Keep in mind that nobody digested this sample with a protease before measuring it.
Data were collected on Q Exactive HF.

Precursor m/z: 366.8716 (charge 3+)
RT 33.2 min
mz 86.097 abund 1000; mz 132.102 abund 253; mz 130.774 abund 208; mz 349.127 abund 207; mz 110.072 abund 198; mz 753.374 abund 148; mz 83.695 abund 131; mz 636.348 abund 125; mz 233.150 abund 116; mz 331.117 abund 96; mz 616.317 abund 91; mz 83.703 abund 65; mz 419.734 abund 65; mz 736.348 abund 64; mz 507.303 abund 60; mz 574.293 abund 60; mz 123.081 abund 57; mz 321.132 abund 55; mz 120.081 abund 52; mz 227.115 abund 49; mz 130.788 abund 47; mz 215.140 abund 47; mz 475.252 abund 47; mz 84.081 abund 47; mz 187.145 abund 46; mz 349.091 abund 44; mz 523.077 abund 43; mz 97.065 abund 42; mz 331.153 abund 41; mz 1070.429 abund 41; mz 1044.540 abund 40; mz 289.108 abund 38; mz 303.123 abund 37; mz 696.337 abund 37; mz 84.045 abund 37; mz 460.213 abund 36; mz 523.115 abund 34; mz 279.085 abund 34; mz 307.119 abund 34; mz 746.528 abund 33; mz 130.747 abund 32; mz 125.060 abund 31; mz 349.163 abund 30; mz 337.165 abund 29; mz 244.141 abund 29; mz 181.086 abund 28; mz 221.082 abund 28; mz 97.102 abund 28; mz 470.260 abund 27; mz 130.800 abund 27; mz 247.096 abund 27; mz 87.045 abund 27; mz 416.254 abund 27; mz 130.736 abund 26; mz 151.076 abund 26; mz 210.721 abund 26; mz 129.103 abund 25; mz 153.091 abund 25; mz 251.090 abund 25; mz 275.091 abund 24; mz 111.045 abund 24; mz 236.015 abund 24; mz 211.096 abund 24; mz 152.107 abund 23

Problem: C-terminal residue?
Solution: Residue: leucine or isoleucine (L/I).

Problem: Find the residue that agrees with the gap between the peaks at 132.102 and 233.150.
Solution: It works out to 101.048, which fits threonine (T) (residue mass 101.048).

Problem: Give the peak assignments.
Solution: 84.045 imm. E-H2O, 86.097 imm. L/I, 110.072 imm. H, 132.102 y1, 215.140 y2-H2O, 227.115 b2-NH3, 233.150 y2, 244.141 b2, 460.213 b4, 475.252 b8-H2O++, 616.317 b5, 736.348 b6-NH3, 753.374 b6

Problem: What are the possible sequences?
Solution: SRSERHLTL
Assignment confidence: secure